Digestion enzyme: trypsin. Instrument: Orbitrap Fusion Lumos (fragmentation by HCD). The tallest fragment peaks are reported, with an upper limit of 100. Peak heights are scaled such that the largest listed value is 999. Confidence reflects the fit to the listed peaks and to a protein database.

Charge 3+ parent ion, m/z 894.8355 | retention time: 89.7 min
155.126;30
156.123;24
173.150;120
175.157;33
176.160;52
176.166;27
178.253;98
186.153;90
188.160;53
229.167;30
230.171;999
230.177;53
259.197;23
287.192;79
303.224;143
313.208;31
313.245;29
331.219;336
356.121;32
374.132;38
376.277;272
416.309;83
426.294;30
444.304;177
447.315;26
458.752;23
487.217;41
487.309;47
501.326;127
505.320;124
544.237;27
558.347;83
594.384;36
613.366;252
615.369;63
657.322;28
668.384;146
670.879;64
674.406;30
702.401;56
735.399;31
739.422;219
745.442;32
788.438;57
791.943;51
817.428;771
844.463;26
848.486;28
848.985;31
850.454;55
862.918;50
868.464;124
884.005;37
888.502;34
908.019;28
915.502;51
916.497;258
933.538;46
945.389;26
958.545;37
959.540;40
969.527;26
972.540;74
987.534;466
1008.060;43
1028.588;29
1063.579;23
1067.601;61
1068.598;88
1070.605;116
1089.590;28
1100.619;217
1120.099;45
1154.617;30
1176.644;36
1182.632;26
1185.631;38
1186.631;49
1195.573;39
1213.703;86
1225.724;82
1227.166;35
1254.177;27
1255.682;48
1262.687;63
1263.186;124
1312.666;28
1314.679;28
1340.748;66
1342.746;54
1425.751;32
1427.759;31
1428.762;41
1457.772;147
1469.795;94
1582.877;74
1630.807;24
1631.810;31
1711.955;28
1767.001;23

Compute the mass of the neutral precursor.
2681.485 Da, found by subtracting 1.00728 from the m/z and multiplying the difference by 3.

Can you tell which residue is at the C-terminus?
Lysine (K).

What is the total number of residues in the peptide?
19 residues.

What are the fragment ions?
376.277 (y1 +K[TMT6plex]); 505.320 (y2 +E); 668.384 (y3 +Y); 739.422 (y4 +A); 868.464 (y5 +E); 1225.724 (y6 +K[TMT6plex]); 613.366 (y6++); 1340.748 (y7 +D); 670.879 (y7++); 1469.795 (y8 +E); 735.399 (y8++); 1582.877 (y9 +I); 791.943 (y9++); 848.486 (y10++ +I); 1767.001 (y11 +A); 884.005 (y11++); 933.538 (y12++ +V); 1120.099 (y17++); 1176.644 (y18++ +L); 331.219 (b1 +[TMT6plex]-T); 444.304 (b2 +L); 501.326 (b3 +G); 558.347 (b4 +G); 615.369 (b5 +G); 702.401 (b6 +S); 817.428 (b7 +D); 916.497 (b8 +V); 987.534 (b9 +A); 1100.619 (b10 +I); 1213.703 (b11 +I); 1342.746 (b12 +E); 1457.772 (b13 +D); 908.019 (b14++ +K[TMT6plex]); 972.540 (b15++ +E); 1008.060 (b16++ +A); 1089.590 (b17++ +Y); 487.309 (y2-H2O); 850.454 (y5-H2O); 426.294 (b2-H2O); 969.527 (b9-H2O); 303.224 (a1); 416.309 (a2); 674.406 (a6); 888.502 (a8); 959.540 (a9); 230.171 (cleaved tag); 848.985 (y10++ isotope)

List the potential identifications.
[TMT6plex]-TLGGGSDVAIIEDK[TMT6plex]EAYEK[TMT6plex], 99%

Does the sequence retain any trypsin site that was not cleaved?
1; cleavage was missed after K14.

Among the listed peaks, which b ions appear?
b1, b2, b3, b4, b5, b6, b7, b8, b9, b10, b11, b12, b13, b14, b15, b16 and b17.

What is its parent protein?
FAD linked oxidase domain protein (Dhaf_4383, B8FVI6), residues 281 to 299.

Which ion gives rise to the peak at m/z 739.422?
The ion observed at m/z 739.422 is y4. It represents the last 4 residues (AYEK), charge 1+.